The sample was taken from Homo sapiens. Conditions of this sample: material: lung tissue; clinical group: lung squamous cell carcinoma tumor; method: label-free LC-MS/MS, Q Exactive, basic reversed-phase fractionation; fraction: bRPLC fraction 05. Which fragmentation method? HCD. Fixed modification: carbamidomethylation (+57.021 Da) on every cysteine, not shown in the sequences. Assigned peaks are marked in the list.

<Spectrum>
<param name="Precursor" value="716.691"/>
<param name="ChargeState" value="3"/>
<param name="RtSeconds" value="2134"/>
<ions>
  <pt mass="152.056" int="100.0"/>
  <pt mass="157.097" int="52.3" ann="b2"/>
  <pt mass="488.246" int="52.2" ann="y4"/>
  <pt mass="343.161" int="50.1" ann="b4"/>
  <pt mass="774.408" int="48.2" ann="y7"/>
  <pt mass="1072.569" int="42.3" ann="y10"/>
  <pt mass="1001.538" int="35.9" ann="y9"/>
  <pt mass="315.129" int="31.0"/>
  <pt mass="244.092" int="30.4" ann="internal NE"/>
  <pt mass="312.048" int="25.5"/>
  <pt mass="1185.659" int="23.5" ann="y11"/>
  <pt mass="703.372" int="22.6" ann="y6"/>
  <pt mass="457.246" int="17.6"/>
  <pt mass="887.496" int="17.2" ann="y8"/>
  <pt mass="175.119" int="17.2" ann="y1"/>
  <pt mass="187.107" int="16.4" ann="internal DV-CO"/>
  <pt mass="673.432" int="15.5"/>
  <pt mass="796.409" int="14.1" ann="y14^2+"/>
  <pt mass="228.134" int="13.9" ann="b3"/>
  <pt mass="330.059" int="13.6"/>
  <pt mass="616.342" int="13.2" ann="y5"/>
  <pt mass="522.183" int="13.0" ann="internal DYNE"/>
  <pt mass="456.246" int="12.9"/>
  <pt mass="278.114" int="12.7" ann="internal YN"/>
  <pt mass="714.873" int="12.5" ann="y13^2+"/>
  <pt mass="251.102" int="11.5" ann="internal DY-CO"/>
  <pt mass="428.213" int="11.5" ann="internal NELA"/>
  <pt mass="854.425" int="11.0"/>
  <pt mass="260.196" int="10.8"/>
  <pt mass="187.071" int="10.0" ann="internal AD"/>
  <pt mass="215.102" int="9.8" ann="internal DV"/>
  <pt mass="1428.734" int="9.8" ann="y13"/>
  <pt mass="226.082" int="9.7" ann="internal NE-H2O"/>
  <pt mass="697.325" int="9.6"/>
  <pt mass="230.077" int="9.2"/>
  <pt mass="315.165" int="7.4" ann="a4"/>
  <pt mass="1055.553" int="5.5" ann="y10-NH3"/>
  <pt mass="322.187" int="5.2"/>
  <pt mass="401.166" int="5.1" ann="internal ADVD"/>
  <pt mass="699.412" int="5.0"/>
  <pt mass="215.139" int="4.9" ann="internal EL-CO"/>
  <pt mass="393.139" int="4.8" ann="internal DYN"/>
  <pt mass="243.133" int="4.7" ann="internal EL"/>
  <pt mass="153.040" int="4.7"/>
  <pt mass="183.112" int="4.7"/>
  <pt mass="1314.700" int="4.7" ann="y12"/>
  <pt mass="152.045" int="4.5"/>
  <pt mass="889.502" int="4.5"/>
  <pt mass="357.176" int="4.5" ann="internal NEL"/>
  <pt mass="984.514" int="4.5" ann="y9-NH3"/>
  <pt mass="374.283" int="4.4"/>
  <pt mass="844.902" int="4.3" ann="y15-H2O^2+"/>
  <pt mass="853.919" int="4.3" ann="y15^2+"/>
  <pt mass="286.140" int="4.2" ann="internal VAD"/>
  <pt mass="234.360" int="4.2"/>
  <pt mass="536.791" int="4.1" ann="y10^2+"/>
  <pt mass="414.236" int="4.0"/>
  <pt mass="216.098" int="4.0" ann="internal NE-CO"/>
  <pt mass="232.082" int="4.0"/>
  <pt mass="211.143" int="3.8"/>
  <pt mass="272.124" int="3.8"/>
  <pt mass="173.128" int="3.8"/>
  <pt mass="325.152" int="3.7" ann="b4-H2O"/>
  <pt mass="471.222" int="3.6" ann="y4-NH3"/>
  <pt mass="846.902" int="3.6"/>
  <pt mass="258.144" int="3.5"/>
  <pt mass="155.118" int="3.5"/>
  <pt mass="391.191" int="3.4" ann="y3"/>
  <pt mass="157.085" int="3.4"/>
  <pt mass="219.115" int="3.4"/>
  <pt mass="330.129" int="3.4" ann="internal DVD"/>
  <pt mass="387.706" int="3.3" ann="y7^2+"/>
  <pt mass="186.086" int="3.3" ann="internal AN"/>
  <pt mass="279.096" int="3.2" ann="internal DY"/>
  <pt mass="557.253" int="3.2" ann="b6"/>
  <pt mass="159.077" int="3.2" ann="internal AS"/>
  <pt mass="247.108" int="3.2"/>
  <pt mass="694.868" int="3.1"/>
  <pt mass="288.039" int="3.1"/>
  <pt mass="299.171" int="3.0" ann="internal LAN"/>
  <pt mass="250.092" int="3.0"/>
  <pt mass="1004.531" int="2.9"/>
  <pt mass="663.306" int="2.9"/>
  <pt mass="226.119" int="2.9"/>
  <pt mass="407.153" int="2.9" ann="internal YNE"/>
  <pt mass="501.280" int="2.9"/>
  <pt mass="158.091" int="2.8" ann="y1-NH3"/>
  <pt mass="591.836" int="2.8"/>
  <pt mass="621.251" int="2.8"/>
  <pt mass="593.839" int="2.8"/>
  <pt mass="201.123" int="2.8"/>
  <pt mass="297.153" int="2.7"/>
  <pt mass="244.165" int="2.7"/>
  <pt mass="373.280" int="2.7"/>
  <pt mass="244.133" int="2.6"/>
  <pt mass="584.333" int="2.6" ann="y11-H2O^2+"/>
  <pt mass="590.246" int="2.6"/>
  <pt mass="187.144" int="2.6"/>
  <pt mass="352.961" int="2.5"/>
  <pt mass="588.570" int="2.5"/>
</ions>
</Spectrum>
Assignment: GVADVDYNELANIASKPSER
Probability correct: 99%
Other contenders: n/a
Chemical formula: C91H146N26O34; Explained intensity: 63%; Backbone bonds with an ion: 17 of 19; Protein: Collagen alpha-1(XII) chain (COL12A1, Q99715); Position in protein: 2459-2478; Protein's organism: Homo sapiens; Observed mass: 2147.051 Da; Residues whose order the peaks leave open: G1-V2, S18-E19